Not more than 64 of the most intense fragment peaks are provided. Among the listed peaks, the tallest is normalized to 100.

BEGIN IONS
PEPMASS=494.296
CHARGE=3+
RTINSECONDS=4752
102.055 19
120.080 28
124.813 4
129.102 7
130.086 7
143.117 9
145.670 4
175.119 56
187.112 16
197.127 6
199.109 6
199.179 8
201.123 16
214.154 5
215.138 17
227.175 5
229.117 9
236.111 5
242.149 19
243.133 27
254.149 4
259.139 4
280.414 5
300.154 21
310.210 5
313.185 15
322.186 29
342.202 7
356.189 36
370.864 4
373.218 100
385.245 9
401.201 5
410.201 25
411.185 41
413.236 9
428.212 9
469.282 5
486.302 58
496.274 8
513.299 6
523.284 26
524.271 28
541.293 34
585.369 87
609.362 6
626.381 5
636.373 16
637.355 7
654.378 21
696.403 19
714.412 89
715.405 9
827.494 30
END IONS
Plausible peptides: {"QLADLIIEVLPTR": 0.99}
Mods: none
Molecular formula: C67H117N17O20
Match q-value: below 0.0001
Protein's organism: Phaeodactylum tricornutum
Stretches of unproven order: Q1-L2, P11-T12
Peaks accounted for:
y(1) +R 175.119
y(3) +PT 373.218
y(3)(2+) 187.112
y(4) +L 486.302
y(5) +V 585.369
y(6) +E 714.412
y(7) +I 827.494
b(2) +QL 242.149
b(3) +A 313.185
b(4) +D 428.212
b(5) +L 541.293
b(6) +I 654.378
y(2)-NH3 259.139
y(3)-NH3 356.189
y(6)-H2O 696.403
b(4)-H2O 410.201
b(4)-NH3 411.185
b(5)-H2O 523.284
b(5)-NH3 524.271
b(6)-H2O 636.373
b(6)-NH3 637.355
a(2) 214.154
a(5) 513.299
a(6) 626.381
int PT 199.109
int LI-CO 199.179
int DL-CO 201.123
int IE-CO 215.138
int LI 227.175
int DL 229.117
int IE 243.133
int LAD 300.154
int VLP 310.210
int DLI 342.202
int LADL 413.236
E immonium 102.055

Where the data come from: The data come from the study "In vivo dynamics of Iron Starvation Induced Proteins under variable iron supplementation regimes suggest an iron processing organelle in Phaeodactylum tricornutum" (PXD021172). Taxonomy: Phaeodactylum tricornutum. Sample conditions: material: cells. Digested with trypsin. Acquisition was done on Q Exactive Plus.